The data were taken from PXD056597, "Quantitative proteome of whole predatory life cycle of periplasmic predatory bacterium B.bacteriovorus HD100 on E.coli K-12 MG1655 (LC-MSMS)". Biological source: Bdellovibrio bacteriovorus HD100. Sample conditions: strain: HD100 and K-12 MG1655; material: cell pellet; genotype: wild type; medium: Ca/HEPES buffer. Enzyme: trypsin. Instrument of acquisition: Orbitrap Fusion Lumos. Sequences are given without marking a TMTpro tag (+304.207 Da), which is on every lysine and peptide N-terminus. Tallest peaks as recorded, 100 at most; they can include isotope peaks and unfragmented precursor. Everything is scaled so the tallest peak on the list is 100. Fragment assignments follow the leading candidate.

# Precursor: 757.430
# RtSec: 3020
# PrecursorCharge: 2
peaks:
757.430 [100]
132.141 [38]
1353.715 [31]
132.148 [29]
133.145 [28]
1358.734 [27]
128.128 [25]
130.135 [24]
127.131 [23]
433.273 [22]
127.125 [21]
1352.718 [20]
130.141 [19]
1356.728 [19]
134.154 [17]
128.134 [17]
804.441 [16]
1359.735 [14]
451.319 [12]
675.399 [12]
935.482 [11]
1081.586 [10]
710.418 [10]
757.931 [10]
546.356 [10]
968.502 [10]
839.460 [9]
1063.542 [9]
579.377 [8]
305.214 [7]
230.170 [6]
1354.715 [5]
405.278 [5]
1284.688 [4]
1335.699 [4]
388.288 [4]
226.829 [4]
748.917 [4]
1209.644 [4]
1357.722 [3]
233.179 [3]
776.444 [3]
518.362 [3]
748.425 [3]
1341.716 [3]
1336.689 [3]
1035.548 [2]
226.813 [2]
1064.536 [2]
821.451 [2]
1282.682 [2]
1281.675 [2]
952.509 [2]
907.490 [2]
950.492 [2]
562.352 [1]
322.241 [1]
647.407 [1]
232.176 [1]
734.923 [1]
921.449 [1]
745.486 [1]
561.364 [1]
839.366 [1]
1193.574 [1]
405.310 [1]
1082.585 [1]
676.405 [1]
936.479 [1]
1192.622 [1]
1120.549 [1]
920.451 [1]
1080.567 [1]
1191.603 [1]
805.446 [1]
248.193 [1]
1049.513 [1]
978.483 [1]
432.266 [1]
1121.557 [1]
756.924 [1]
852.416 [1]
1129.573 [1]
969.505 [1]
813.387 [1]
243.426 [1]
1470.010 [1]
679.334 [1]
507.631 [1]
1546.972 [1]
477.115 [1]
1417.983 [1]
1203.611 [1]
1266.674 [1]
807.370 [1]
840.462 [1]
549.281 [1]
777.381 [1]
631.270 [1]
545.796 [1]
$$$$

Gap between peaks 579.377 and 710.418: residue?
Observed 131.041, residue mass 131.040, matched to methionine (M).

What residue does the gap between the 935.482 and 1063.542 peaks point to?
With a residue mass of 128.059, glutamine (Q) matches the gap of 128.060.

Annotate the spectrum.
y1+	451.319
y2+	579.377
y3+	710.418
y4+	839.460
y5+	968.502
y6+	1081.586
b1+	433.273
b2+	546.356
b3+	675.399
b4+	804.441
b5+	935.482
b6+	1063.542
y2-H2O+	561.364
y2-NH3+	562.352
y4-H2O+	821.451
y5-H2O+	950.492
a1+	405.278
a2+	518.362
a3+	647.407
a4+	776.444
a5+	907.490
a6+	1035.548
parent-H2O++	748.425
parent-NH3++	748.917
parent++	757.430
cleaved tag	305.214
reporter	127.125
reporter	127.131
reporter	128.128
reporter	128.134
reporter	130.135
reporter	130.141
reporter	132.141
reporter	132.148
reporter	133.145
reporter	134.154
b3+ isotope	676.405
parent++ isotope	757.931
b4+ isotope	805.446
y4+ isotope	840.462
b5+ isotope	936.479
y5+ isotope	969.505
b6+ isotope	1064.536
y6+ isotope	1082.585

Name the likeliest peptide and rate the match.
QIEEMQK [secure, 99%]

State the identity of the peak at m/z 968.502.
It is y5+ at m/z 968.502: the last 5 residues (EEMQK), charge 1+.

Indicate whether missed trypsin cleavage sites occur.
No.

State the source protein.
Outer membrane protein beta-barrel domain-containing protein (Bd3226, Q6MID6), residues 83 to 89.